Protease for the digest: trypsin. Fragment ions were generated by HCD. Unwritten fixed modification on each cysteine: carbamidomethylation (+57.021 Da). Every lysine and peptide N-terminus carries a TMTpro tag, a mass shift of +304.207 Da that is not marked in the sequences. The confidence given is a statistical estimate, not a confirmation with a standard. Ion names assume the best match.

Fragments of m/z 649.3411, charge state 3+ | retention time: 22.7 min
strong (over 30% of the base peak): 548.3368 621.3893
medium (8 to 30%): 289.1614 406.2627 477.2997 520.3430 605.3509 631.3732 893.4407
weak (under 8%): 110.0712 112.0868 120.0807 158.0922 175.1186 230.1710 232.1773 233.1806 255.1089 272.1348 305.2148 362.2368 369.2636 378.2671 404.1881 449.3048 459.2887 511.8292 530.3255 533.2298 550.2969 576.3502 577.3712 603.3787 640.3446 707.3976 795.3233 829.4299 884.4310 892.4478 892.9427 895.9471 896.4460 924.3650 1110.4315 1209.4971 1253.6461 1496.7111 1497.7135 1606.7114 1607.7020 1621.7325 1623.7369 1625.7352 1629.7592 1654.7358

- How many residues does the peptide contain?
  The peptide has 11 residues.

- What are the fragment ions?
  175.1186 y1 +R; 289.1614 y2 +N; 404.1881 y3 +D; 533.2298 y4 +E; 795.3233 y6 +FD; 924.3650 y7 +E; 1110.4315 y9 +GE; 1209.4971 y10 +V; 369.2636 b1 2+ +K; 511.8292 b4 2+ +VGE; 576.3502 b5 2+ +E; 707.3976 b7 2+ +FD; 829.4299 b9 2+ +ED; 158.0922 y1-NH3; 272.1348 y2-NH3; 112.0868 R-NH3 immonium; 120.0807 F immonium; 305.2148 cleaved tag

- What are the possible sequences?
  KVGEEFDEDNR [99%]

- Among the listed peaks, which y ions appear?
  y1, y2, y3, y4, y6, y7, y9 and y10.